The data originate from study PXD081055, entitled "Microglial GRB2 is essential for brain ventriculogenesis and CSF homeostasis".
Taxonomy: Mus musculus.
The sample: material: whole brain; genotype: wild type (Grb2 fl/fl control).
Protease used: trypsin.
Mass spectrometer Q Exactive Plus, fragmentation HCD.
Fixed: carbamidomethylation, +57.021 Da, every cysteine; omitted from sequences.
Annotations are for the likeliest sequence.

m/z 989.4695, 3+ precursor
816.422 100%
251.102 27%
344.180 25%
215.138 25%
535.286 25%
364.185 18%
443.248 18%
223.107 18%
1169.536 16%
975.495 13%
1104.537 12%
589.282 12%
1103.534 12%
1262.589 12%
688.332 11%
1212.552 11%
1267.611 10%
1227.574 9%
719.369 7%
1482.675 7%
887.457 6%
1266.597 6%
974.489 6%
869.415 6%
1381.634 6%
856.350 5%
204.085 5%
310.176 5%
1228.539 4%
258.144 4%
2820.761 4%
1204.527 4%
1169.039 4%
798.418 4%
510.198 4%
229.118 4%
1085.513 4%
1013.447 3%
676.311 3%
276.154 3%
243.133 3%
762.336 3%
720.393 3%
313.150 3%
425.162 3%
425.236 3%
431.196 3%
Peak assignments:
276.154 → y2
589.282 → y5
676.311 → y6
1228.539 → y10
762.336 → y13++
1013.447 → y19++
1169.536 → y22++
1262.589 → y24++
215.138 → b2
344.180 → b3
443.248 → b4
258.144 → y2-H2O
1204.527 → y23-NH3++
425.236 → b4-H2O
313.150 → int. PSQ
Possible identities:
* TLEVVSPSQSVTGSAGHTPYYQ(+0.98)SPTDEK	probable
Modifications: deamidation on Q22; Calculated monoisotopic mass: 2965.3829 Da; Mass error: +1.3 ppm; Backbone bonds with an ion: 10 of 27; Source protein: Microtubule-associated protein 1B (Map1b, P14873); Protein positions: 1312-1339; Neutral mass: 2965.387 Da